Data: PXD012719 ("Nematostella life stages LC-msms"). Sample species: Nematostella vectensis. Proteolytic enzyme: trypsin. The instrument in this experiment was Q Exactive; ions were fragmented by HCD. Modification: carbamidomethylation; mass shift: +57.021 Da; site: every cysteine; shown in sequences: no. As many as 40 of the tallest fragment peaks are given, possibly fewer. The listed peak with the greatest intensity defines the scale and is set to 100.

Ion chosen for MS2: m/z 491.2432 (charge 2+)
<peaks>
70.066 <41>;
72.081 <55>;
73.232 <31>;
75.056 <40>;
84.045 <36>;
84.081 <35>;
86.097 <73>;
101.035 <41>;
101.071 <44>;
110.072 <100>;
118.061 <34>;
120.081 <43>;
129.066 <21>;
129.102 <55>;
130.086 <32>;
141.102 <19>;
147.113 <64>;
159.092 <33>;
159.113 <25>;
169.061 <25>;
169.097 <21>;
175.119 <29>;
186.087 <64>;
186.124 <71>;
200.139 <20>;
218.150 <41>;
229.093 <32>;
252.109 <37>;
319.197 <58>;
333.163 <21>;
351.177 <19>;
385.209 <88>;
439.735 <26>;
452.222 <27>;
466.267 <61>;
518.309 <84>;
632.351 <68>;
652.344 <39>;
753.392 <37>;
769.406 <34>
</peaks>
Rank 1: (carb)-GQTWFTAK 85%
PTMs: carbamylation on the N-terminus
Monoisotopic mass: 980.4716 Da
Mass error: +0.3 ppm
Matched intensity: 39%
Cleavages seen: 7 of 7
Source protein: 3-keto-disaccharide hydrolase domain-containing protein (NEMVEDRAFT_v1g246689, A7SQ30)
Protein positions: 507-514
Precursor neutral mass: 980.472 Da
Fragment matches: 84.045 imm(Q-NH3), 84.081 imm(K-NH3), 101.035 b1, 101.071 imm(Q), 120.081 imm(F), 129.102 y1-H2O, 130.086 y1-NH3, 147.113 y1, 159.092 imm(W), 200.139 y2-H2O, 218.150 y2, 229.093 b2, 319.197 y3, 466.267 y4, 652.344 y5, 753.392 y6